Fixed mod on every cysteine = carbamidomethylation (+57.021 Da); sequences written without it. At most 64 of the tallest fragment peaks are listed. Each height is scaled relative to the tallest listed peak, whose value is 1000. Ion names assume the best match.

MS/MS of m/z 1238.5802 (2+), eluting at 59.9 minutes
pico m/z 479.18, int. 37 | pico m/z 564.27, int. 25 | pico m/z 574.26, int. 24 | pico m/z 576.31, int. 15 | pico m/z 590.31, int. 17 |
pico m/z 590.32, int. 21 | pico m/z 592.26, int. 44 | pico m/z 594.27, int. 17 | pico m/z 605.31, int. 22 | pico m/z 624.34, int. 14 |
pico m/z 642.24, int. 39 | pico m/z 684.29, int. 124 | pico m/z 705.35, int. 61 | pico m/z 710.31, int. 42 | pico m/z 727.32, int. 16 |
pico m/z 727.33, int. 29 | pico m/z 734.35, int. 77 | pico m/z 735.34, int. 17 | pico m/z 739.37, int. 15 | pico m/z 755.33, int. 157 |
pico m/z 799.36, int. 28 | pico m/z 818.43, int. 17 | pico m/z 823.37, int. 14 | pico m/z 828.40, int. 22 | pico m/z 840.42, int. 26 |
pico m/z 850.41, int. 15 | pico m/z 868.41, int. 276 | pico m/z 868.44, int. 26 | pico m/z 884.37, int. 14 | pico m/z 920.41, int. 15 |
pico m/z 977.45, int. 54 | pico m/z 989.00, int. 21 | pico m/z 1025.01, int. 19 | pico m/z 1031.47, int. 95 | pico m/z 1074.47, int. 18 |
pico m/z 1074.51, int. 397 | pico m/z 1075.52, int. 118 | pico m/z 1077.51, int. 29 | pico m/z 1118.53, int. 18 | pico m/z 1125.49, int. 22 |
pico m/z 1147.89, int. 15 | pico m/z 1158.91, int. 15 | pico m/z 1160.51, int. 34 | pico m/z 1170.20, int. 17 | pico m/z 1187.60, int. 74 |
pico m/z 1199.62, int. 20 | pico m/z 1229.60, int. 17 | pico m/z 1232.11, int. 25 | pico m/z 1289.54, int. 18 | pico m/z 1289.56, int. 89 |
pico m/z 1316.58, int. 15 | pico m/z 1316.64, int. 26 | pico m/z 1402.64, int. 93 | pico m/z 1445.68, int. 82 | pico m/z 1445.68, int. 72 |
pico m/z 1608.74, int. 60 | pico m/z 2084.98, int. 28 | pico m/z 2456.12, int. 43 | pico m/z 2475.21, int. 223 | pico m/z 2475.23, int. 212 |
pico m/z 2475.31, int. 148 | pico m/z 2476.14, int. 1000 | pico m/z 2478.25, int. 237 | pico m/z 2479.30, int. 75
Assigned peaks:
m/z 605.31: y5
m/z 734.35: y6
m/z 977.45: y8
m/z 1074.51: y9
m/z 1187.60: y10
m/z 1316.64: y11
m/z 1445.68: y12
m/z 1608.74: y13
m/z 2084.98: y17
m/z 684.29: b5
m/z 755.33: b6
m/z 868.41: b7
m/z 1031.47: b8
m/z 1160.51: b9
m/z 1289.56: b10
m/z 1402.64: b11
m/z 850.41: b7-H2O
m/z 727.33: a6
m/z 2476.14: prec
m/z 479.18: DYEA internal
Assignment: LYDYEAIYEELPGWEEDITK
ID confidence: very high
Chemical formula: C115H162N22O39
Precursor mass error: +3.6 ppm
Share of listed intensity explained: 59%
Backbone bonds with an ion: 11 of 19
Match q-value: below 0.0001
Species: Chryseobacterium nematophagum
Stretches of unproven order: L1-D3, Y4-E5, G13-W14, E16-K20

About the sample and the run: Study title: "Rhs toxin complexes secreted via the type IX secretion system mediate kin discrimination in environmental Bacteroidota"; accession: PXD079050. Organism: Chryseobacterium nematophagum. The sample: material: culture supernatant (secreted proteins); time: overnight culture; extract: TCA precipitation. Digestion enzyme: trypsin. What were the spectra measured on? timsTOF HT.